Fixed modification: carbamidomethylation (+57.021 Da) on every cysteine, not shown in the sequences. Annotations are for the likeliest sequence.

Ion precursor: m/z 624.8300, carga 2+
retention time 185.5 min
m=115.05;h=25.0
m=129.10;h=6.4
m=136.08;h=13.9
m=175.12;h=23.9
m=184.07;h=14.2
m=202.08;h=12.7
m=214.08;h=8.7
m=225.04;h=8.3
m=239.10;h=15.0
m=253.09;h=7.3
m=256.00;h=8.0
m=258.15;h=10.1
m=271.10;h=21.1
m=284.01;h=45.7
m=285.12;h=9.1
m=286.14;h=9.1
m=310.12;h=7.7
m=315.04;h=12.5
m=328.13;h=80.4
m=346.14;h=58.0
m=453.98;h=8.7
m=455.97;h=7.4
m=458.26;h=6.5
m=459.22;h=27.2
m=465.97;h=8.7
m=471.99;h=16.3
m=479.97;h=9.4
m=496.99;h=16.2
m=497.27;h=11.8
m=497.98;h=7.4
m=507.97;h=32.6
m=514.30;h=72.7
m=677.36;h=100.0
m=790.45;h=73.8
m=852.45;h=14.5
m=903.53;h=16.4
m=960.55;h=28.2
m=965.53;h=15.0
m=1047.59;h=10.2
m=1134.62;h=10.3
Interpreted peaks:
ion	m/z
b(1)	115.05
imm. Y	136.08
y(1)	175.12
b(2)-H2O	184.07
b(2)	202.08
int. SGL	258.15
b(3)-H2O	271.10
b(4)-H2O	328.13
b(4)	346.14
b(5)	459.22
y(4)-NH3	497.27
y(4)	514.30
y(5)	677.36
y(6)	790.45
y(7)	903.53
y(8)	960.55
y(9)	1047.59
y(10)	1134.62
Best hit: (carb)-ASSGLLYPLER, probability 0.90
Modifications: carbamylation on the N-terminus; Elemental formula: C55H89N15O18; Calculated mass: 1247.6510 Da; Intensity explained: 68%; Cleavages seen: 8 of 10; Taxon: Homo sapiens

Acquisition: Sample from Homo sapiens. Experimental condition: strain: HEK293T; material: cells; method: Q Exactive, data-dependent MS/MS. Digest: trypsin. The spectra were recorded with HCD fragmentation.